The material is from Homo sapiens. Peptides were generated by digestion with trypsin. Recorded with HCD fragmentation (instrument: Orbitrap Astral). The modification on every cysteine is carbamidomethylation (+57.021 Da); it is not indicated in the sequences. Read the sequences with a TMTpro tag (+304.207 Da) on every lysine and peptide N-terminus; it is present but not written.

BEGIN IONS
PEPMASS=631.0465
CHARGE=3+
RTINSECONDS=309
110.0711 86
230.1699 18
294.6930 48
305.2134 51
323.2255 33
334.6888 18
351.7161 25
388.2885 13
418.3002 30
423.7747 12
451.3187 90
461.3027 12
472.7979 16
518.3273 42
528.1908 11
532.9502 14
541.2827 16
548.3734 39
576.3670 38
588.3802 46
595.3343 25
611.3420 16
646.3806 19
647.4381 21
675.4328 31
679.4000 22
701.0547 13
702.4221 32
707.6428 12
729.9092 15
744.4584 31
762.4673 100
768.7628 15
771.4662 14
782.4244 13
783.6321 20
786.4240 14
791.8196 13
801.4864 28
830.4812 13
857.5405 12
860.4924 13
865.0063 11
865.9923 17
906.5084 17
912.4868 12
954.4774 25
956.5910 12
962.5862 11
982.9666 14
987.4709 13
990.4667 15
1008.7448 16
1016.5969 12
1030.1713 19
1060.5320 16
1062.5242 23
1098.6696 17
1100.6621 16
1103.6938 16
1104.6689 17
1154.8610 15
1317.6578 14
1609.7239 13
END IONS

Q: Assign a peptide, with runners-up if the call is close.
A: LTGVSISQVNHK, probability 0.99

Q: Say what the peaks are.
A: 762.4673 b5, 451.3187 y1, 110.0711 immonium H, 305.2134 cleaved tag, 294.6930 y2++, 588.3802 y2, 548.3734 a3, 576.3670 b3, 702.4221 y3, 744.4584 b5-H2O, 675.4328 b4, 418.3002 b1, 801.4864 y4, 351.7161 y3++, 647.4381 a4, 1016.5969 y6, 857.5405 b6-H2O, 962.5862 b7

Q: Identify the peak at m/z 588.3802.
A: Assignment for m/z 588.3802: y2, i.e. the last 2 residues (HK), charge 1+.

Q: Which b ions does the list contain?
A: b1, b3, b4, b5 and b7.